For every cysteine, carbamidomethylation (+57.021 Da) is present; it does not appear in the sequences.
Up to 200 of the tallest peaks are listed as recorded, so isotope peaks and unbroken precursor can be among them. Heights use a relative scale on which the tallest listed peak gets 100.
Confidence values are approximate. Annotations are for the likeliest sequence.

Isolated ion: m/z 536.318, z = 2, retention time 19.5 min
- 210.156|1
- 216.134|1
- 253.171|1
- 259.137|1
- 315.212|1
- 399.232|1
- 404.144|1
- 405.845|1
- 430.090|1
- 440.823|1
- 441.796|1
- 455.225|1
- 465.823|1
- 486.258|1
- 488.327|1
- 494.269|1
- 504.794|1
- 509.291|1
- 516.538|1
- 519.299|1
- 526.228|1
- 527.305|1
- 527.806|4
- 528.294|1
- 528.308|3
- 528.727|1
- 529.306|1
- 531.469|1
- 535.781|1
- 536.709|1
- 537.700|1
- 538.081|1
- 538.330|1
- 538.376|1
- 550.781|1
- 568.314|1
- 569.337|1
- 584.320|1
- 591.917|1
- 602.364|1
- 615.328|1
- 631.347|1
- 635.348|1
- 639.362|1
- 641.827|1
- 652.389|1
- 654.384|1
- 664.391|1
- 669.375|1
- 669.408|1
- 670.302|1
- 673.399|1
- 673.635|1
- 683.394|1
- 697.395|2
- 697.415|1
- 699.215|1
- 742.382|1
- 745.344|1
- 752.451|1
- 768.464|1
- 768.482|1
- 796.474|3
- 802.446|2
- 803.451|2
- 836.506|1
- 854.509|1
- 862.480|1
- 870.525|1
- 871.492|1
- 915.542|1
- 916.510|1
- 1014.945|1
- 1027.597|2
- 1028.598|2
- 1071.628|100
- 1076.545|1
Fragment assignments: 488.327 (y4+), 602.364 (y6+), 673.399 (y7+), 802.446 (y8+), 915.542 (y9+), 399.232 (b3+), 584.320 (b6+), 697.395 (b7+), 796.474 (b8+), 259.137 (y2-NH3+), 253.171 (b2-NH3+), 509.291 (b5-H2O+), 669.408 (a7+), 768.482 (a8+), 527.305 (precursor-H2O++), 527.806 (precursor-NH3++), 1071.628 (precursor+), 528.308 (precursor-NH3++ M+1), 803.451 (y8+ M+1)
Best hit: RLEAGGLVTR
Certainty: fairly high
Competing matches: nothing close
Modified residues: none; Theoretical neutral mass: 1070.6196 Da; Explained intensity: 81%; Bond coverage: 7 of 9; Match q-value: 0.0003; Organism: Caulobacter vibrioides

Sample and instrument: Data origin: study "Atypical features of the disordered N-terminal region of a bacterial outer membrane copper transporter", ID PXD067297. Organism of origin: Caulobacter vibrioides NA1000. Experimental condition: strain: NA1000; medium: PYE. The digestion used trypsin. Acquired on timsTOF Pro.